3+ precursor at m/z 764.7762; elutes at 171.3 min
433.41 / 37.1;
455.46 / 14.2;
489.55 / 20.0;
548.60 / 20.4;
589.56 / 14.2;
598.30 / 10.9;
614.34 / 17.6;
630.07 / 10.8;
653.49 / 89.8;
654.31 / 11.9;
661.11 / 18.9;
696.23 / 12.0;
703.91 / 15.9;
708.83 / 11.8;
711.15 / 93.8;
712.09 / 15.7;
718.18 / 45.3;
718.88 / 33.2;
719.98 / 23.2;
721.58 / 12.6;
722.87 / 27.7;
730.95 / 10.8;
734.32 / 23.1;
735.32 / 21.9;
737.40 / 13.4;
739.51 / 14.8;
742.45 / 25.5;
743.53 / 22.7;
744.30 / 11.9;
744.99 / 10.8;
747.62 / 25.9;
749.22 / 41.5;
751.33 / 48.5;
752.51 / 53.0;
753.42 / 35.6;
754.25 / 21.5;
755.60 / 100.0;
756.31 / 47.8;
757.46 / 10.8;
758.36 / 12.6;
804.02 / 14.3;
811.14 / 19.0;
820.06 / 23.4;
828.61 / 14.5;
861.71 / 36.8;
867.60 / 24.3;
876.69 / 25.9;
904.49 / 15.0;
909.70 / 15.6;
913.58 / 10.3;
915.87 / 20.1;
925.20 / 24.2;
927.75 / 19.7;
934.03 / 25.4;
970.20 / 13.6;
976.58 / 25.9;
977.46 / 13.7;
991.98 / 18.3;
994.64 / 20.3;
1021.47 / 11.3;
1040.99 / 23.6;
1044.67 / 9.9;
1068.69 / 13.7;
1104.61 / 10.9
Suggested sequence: unknown
Measured neutral mass: 2291.307 Da

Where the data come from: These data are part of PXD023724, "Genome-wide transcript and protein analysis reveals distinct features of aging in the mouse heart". Origin (species): Mus musculus. Sample conditions: strain: Diversity Outbred; material: heart; mixed in run: 10 mice of ages 6, 12 and 18 months, both sexes. Proteins were digested with trypsin. Instrument: Orbitrap Fusion; fragmentation: CID. Fragment m/z values are accurate only to about 0.5.